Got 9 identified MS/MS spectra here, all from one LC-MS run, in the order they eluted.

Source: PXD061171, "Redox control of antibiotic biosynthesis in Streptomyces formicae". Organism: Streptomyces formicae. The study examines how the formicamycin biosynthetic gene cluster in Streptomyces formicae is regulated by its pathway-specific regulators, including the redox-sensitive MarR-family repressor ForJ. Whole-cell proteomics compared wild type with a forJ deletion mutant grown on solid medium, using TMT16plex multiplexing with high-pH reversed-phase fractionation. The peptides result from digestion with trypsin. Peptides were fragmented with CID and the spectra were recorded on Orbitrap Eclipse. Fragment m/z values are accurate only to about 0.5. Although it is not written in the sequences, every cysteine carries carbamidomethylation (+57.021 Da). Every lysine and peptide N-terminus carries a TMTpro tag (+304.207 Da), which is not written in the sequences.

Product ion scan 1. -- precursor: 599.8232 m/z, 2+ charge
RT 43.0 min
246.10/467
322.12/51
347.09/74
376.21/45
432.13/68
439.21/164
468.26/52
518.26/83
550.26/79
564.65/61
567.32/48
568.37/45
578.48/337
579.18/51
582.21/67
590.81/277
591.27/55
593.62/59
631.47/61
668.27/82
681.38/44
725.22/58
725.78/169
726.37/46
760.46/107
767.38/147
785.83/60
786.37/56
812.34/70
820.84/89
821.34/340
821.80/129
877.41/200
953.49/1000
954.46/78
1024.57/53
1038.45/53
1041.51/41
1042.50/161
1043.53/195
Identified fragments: 246.10 = y2 | 432.13 = y4 | 468.26 = b1 | 567.32 = b2 | 767.38 = b4 | 953.49 = b6 | 1024.57 = b7 | 590.81 = precursor-H2O²⁺ | 954.46 = b6 isotope
Putative peptide: YVAEADAR
Reliability: 0.99
Not ruled out: none close
Modifications: only the fixed ones
Chemical formula: C46[13C]7H84N12[15N]2O17
Matched intensity: 41%
Source protein: Peptidase S45, penicillin amidase (KY5_0653c, A0A291Q1Q8)
Protein positions: 160-167
Organism: Streptomyces formicae
Residues whose order the peaks leave open: A3-E4, A5-D6

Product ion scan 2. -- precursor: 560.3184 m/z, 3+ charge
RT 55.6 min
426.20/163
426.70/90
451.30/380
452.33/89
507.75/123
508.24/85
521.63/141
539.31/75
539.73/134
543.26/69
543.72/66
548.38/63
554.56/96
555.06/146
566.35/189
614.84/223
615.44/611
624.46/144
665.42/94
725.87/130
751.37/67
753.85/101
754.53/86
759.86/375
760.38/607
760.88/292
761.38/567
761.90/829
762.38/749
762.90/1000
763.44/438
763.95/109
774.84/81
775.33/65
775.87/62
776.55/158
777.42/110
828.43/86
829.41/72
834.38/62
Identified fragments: 451.30 = y1 | 566.35 = y2 | 665.42 = y3 | 828.43 = y4 | 426.20 = b4²⁺ | 507.75 = b5²⁺ | 614.84 = b7²⁺ | 834.38 = b4-NH3 | 554.56 = precursor-H2O³⁺ | 452.33 = y1 isotope
Putative peptide: RFNEYVDK
Reliability: 0.90
Not ruled out: none close
Modifications: only the fixed ones
Chemical formula: C64[13C]14H121N15[15N]4O21
Matched intensity: 17%
Source protein: Tellurium resistance protein (KY5_0442, A0A291Q151)
Protein positions: 77-84
Organism: Streptomyces formicae
Residues whose order the peaks leave open: R1-E4

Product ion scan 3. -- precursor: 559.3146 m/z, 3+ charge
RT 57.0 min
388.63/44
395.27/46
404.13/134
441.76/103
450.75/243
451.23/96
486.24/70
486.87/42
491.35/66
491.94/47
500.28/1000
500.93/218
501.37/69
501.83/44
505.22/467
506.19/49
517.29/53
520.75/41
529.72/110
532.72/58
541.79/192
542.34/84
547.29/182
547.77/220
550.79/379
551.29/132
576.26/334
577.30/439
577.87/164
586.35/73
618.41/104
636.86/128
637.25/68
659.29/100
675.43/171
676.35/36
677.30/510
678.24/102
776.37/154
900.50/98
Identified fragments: 404.13 = y3 | 505.22 = y4 | 576.26 = y5 | 677.30 = y6 | 776.37 = y7 | 388.63 = y7²⁺ | 529.72 = y10²⁺ | 517.29 = b2 | 618.41 = b3 | 675.43 = b4 | 900.50 = b6 | 450.75 = b6²⁺ | 500.28 = b7²⁺ | 550.79 = b8²⁺ | 586.35 = b9²⁺ | 659.29 = y6-H2O | 520.75 = y10-H2O²⁺ | 441.76 = b6-H2O²⁺ | 491.35 = b7-H2O²⁺ | 541.79 = b8-H2O²⁺ | 577.30 = b9-H2O²⁺ | 636.86 = y12²⁺ or b10²⁺ | 506.19 = y4 isotope | 676.35 = b4 isotope | 678.24 = y6 isotope
Putative peptide: VLTGPQVTATNDR
Reliability: 0.99
Not ruled out: none close
Modifications: only the fixed ones
Chemical formula: C65[13C]7H123N19[15N]2O24
Matched intensity: 77%
Source protein: Transmembrane protein (KY5_2183, A0A291Q645)
Protein positions: 191-203
Organism: Streptomyces formicae
Residues whose order the peaks leave open: V1-L2, P5-Q6, N11-R13

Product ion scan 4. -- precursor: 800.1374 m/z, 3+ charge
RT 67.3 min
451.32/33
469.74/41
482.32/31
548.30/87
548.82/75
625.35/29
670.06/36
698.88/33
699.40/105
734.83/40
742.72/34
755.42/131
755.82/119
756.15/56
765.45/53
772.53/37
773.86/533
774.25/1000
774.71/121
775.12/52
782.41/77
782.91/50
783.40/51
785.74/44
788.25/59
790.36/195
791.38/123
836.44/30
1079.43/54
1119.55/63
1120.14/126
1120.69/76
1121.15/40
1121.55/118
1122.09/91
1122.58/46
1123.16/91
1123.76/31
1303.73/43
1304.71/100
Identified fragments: 790.36 = y8 | 1303.73 = y13 | 836.44 = b2 | 548.30 = b5²⁺ | 625.35 = b7²⁺ | 699.40 = b8²⁺ | 755.42 = b9²⁺ | 772.53 = y8-H2O | 791.38 = y8 isotope
Putative peptide: KVTGTPGFLVPTGGTTTR
Reliability: 0.90
Not ruled out: none close
Modifications: only the fixed ones
Chemical formula: C95[13C]14H182N24[15N]4O31
Matched intensity: 19%
Source protein: Putative Nudix-like regulator (KY5_5950, A0A291QHD8)
Protein positions: 210-227
Organism: Streptomyces formicae
Residues whose order the peaks leave open: K1-V2, T3-T5, P6-G7, P11-R18

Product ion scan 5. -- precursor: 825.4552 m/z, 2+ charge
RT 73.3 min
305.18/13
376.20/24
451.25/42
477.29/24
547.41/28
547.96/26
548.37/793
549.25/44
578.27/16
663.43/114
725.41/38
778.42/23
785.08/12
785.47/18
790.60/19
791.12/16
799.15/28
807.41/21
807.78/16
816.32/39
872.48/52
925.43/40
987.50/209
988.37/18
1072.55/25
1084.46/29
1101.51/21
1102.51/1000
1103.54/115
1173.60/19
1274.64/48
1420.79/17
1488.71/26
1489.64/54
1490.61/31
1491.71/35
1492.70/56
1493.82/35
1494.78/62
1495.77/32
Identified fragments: 451.25 = y1 | 548.37 = y2 | 663.43 = y3 | 778.42 = y4 | 925.43 = y5 | 1072.55 = y6 | 1173.60 = y7 | 1274.64 = y8 | 376.20 = b1 | 477.29 = b2 | 725.41 = b4 | 872.48 = b5 | 987.50 = b6 | 1102.51 = b7 | 1084.46 = b7-H2O | 549.25 = y2 isotope | 988.37 = b6 isotope | 1103.54 = b7 isotope
Putative peptide: ATTFFDDPK
Reliability: 0.99
Not ruled out: none close
Modifications: only the fixed ones
Chemical formula: C64[13C]14H118N12[15N]4O22
Matched intensity: 81%
Source protein: Pyridoxal 5'-phosphate synthase subunit PdxS (pdxS, A0A291Q494)
Protein positions: 264-272
Organism: Streptomyces formicae
Residues whose order the peaks leave open: none

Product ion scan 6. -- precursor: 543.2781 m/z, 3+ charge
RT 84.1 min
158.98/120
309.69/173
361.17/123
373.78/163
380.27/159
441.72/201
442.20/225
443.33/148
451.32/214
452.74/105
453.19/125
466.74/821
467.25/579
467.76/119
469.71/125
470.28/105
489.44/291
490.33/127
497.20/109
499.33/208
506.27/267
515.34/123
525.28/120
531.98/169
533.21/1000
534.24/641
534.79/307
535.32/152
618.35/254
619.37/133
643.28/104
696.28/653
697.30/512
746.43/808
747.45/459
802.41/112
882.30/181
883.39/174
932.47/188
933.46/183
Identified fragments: 361.17 = y2 | 533.21 = y4 | 696.28 = y5 | 882.30 = y6 | 442.20 = y6²⁺ | 489.44 = b2 | 618.35 = b3 | 746.43 = b4 | 932.47 = b5 | 466.74 = b5²⁺ | 158.98 = immonium W | 490.33 = b2 isotope | 619.37 = b3 isotope | 747.45 = b4 isotope
Putative peptide: ALEQWYGDWR
Reliability: 0.99
Not ruled out: none close
Modifications: only the fixed ones
Chemical formula: C70[13C]7H107N17[15N]2O20
Matched intensity: 50%
Source protein: biotin--[biotin carboxyl-carrier protein] ligase (KY5_5063, A0A291QEE3)
Protein positions: 207-216
Organism: Streptomyces formicae
Residues whose order the peaks leave open: A1-L2, G7-D8, W9-R10

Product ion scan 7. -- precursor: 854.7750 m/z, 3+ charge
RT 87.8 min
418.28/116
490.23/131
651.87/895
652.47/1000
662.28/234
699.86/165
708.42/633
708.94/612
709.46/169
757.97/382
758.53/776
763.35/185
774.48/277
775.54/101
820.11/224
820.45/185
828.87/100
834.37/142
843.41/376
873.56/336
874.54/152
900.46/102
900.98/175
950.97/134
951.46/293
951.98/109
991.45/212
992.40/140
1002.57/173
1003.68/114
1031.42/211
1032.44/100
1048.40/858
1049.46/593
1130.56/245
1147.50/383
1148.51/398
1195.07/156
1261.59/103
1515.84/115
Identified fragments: 490.23 = y3 | 662.28 = y5 | 763.35 = y6 | 991.45 = y8 | 1048.40 = y9 | 1147.50 = y10 | 418.28 = b1 | 774.48 = b5 | 873.56 = b6 | 1002.57 = b7 | 651.87 = b10²⁺ | 708.42 = b11²⁺ | 757.97 = b12²⁺ | 843.41 = b14²⁺ | 900.98 = b15²⁺ | 951.46 = b16²⁺ | 1195.07 = b20²⁺ | 1031.42 = y9-NH3 | 834.37 = b14-H2O²⁺ | 699.86 = b11-H2O²⁺ or b11-NH3²⁺ | 1130.56 = b19²⁺ or y10-NH3 | 775.54 = b5 isotope | 874.54 = b6 isotope | 992.40 = y8 isotope | 1003.68 = b7 isotope | 1032.44 = y9-NH3 isotope | 1049.46 = y9 isotope
Putative peptide: ISGLVVEGNEIVGNNTGDWER
Reliability: 0.99
Not ruled out: none close
Modifications: only the fixed ones
Chemical formula: C104[13C]7H177N29[15N]2O38
Matched intensity: 66%
Source protein: Lipoprotein (KY5_0159c, A0A291Q0Z9)
Protein positions: 210-230
Organism: Streptomyces formicae
Residues whose order the peaks leave open: S2-V5, G8-E10, G17-D18, W19-E20

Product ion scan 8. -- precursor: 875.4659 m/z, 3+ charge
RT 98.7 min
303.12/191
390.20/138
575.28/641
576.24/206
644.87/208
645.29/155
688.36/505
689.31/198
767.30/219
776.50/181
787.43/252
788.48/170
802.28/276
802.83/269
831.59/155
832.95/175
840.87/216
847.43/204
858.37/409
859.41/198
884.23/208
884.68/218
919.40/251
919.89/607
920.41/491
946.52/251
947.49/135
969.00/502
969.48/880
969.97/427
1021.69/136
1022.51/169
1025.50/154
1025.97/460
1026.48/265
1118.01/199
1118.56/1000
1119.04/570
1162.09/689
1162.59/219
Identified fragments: 303.12 = y3 | 390.20 = y4 | 575.28 = y6 | 688.36 = y7 | 787.43 = y8 | 858.37 = y9 | 776.50 = b5 | 847.43 = b6 | 946.52 = b7 | 644.87 = b10²⁺ | 802.28 = b13²⁺ | 884.23 = b14²⁺ | 919.89 = b15²⁺ | 969.48 = b16²⁺ | 1025.97 = b17²⁺ | 1118.56 = b19²⁺ | 1162.09 = b20²⁺ | 576.24 = y6 isotope | 689.31 = y7 isotope | 859.41 = y9 isotope | 947.49 = b7 isotope
Putative peptide: VSATIAVQDVDEAYAVLNASGAR
Reliability: 0.90
Not ruled out: none close
Modifications: only the fixed ones
Chemical formula: C107[13C]7H187N29[15N]2O39
Matched intensity: 61%
Source protein: Lactoylglutathione lyase-related lyase (KY5_6837c, A0A291QK87)
Protein positions: 62-84
Organism: Streptomyces formicae
Residues whose order the peaks leave open: V1-I5, Q8-V10, D11-A13, N18-A19, G21-R23

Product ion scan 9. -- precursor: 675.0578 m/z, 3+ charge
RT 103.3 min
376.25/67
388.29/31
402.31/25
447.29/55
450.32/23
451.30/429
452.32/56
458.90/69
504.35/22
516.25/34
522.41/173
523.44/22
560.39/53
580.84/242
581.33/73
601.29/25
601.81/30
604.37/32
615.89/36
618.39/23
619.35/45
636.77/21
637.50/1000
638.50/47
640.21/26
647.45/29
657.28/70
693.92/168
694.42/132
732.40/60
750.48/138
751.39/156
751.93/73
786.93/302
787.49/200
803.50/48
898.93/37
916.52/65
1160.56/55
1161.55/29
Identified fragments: 451.30 = y1 | 522.41 = y2 | 750.48 = y4 | 376.25 = b1 | 604.37 = b3 | 732.40 = b5 | 803.50 = b6 | 916.52 = b7 | 458.90 = b7²⁺ | 516.25 = b8²⁺ | 1160.56 = b9 | 580.84 = b9²⁺ | 693.92 = b11²⁺ | 751.39 = b12²⁺ | 786.93 = b13²⁺ | 504.35 = y2-H2O | 619.35 = y3-H2O | 637.50 = b10²⁺ or y3 | 452.32 = y1 isotope | 523.44 = y2 isotope | 1161.55 = b9 isotope
Putative peptide: ADLGAALDEILDAK
Reliability: 0.99
Not ruled out: none close
Modifications: only the fixed ones
Chemical formula: C77[13C]14H153N17[15N]4O29
Matched intensity: 76%
Source protein: HigA protein (Antitoxin to HigB) (KY5_4548c, A0A291QDH5)
Protein positions: 58-71
Organism: Streptomyces formicae
Residues whose order the peaks leave open: D2-L3, G4-A5